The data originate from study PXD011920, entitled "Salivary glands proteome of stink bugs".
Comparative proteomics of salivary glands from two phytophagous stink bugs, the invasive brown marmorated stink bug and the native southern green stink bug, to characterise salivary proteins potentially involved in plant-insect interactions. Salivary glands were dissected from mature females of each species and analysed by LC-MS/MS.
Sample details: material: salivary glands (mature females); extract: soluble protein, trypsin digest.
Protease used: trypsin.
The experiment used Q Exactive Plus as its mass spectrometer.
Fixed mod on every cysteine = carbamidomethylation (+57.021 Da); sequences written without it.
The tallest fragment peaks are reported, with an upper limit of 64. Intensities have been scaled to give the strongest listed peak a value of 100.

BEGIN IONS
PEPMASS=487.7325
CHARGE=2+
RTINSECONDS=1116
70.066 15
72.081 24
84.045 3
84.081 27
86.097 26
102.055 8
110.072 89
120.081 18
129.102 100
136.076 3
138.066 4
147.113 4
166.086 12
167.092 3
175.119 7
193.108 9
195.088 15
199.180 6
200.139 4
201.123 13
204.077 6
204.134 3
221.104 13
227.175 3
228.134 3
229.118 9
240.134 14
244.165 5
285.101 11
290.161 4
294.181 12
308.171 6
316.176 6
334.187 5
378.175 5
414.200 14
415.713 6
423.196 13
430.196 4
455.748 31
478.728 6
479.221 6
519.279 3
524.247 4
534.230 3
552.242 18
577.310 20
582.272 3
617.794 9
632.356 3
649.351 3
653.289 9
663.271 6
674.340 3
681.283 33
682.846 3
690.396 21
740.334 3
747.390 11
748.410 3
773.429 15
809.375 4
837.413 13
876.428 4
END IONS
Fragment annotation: 110.072 -> immonium H, 681.283 -> b6, 84.081 -> immonium K-NH3, 86.097 -> immonium L/I, 552.242 -> b5, 120.081 -> immonium F, 195.088 -> b2, 423.196 -> b4, 294.181 -> y2, 166.086 -> y1, 653.289 -> a6, 102.055 -> immonium E, 478.728 -> precursor-H2O(2+), 479.221 -> precursor-NH3(2+), 308.171 -> b3, 663.271 -> b6-H2O, 809.375 -> b7, 290.161 -> b3-H2O, 524.247 -> a5, 84.045 -> immonium E-H2O, 167.092 -> a2, 534.230 -> b5-H2O
Candidate: HGLDEEKF
Confidence: very high, 99%
Molecular formula: C43H63N11O15; Error: -0.1 ppm